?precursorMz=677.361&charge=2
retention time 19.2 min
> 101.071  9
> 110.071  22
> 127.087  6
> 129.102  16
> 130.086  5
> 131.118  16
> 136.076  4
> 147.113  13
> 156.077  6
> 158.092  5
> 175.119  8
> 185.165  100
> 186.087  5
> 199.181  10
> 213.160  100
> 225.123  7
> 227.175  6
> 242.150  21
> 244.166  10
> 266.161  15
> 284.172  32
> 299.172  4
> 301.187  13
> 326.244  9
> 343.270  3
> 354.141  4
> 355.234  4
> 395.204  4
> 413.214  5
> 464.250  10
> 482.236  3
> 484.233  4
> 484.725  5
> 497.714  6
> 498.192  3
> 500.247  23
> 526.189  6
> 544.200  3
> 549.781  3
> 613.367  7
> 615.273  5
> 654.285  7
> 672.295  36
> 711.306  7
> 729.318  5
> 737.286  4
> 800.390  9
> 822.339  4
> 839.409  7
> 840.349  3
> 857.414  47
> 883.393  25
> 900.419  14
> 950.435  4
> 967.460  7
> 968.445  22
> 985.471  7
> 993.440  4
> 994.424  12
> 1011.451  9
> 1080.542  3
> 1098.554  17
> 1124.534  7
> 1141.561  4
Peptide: (carb)-VLLQGKGDSEHK (0.99)
Elemental formula: C57H96N18O20
Calculated monoisotopic mass: 1352.7048 Da
Share of listed intensity explained: 42%
From protein: Myosin-9 (MYH9, P35579)
Protein positions: 1235-1246
Species: Homo sapiens
Measured neutral mass: 1352.707 Da
Order not shown by the fragments: V1-L2
Assignments: Q immonium = 101.071 | H immonium = 110.071 | y1-H2O = 129.102 | y1-NH3 = 130.086 | y1 = 147.113 | y2-H2O = 266.161 | y2 = 284.172 | internal-LQG = 299.172 | internal-SEH = 354.141 | internal-LLQ = 355.234 | y3-H2O = 395.204 | y3 = 413.214 | y4-H2O = 482.236 | y9-H2O^2+ = 484.233 | y9-NH3^2+ = 484.725 | y4 = 500.247 | y10^2+ = 549.781 | y5 = 615.273 | y6-H2O = 654.285 | y6 = 672.295 | y7 = 800.390 | y8-H2O = 839.409 | y8 = 857.414 | y9-H2O = 967.460 | y9-NH3 = 968.445 | y9 = 985.471 | y10-H2O = 1080.542 | y10 = 1098.554

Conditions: The analysed material came from Homo sapiens. Conditions of this sample: clinical group: histologically normal; time: adult; material: CD4+ T cells; extract: SDS-PAGE gel protein fractionation; method: gel fractionation, LTQ Orbitrap Velos; fraction: 38. The digesting enzyme was trypsin. The method of fragmentation was HCD.